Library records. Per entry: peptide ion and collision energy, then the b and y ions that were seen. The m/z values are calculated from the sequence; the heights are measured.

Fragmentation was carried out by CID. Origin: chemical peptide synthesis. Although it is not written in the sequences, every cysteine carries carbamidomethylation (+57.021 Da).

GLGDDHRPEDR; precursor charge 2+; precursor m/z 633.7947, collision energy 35
290.1459;12 y2
405.2043;100 y6^2
458.1881;3 b5
462.7177;17 y7^2
516.2413;10 y4
520.2312;5 y8^2
546.7389;2 b10^2
548.7419;2 y9^2
595.2471;2 b6
605.2840;1 y10^2
751.3482;6 b7
809.4012;3 y6
977.4435;12 b9
1092.4705;20 b10

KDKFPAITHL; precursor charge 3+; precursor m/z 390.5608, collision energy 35
132.1019;10 y1
242.1499;6 y4^2
244.1292;9 b2
260.1499;2 b4^2
269.1608;12 y2
308.6763;8 b5^2
326.1949;100 y6^2
344.1949;14 b6^2
370.2085;27 y3
372.2242;7 b3
399.7291;14 y7^2
400.7369;6 b7^2
451.2607;2 b8^2
463.7766;12 y8^2
483.2926;56 y4
519.2925;51 b4
521.2900;55 y9^2
554.3297;30 y5
651.3824;27 y6
798.4509;7 y7

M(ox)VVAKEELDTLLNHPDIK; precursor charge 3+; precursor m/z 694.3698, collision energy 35
247.1111;3 b2
260.1969;17 y2
346.1795;5 b3
375.2238;2 y3
402.2020;1 b7^2
417.2166;2 b4
418.7349;1 y7^2
458.7440;4 b8^2
472.2766;9 y4
475.2769;2 y8^2
516.2575;4 b9^2
525.8007;10 y9^2
545.3116;2 b5
566.7814;7 b10^2
583.3142;3 y10^2
609.3355;10 y5
623.3234;5 b11^2
639.8563;4 y11^2
674.3542;10 b6
679.8654;6 b12^2
704.3776;1 y12^2
723.3784;8 y6
736.8869;2 b13^2
768.8989;5 y13^2
803.3968;3 b7
805.4163;11 b14^2
832.9464;3 y14^2
836.4625;11 y7
853.9427;2 b15^2
868.4649;14 y15^2
911.4562;100 b16^2
916.4808;4 b8
917.9991;16 y16^2
949.5466;4 y8
967.5333;6 y17^2
1031.5078;6 b9
1050.5942;1 y9
1132.5554;1 b10

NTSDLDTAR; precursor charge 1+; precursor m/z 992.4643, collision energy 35
303.1299;3 b3
347.2037;56 y3
418.1569;2 b4
462.2307;5 y4
531.2409;3 b5
575.3148;100 y5
646.2679;2 b6
690.3417;5 y6
747.3156;2 b7
777.3737;6 y7
818.3527;3 b8
878.4214;5 y8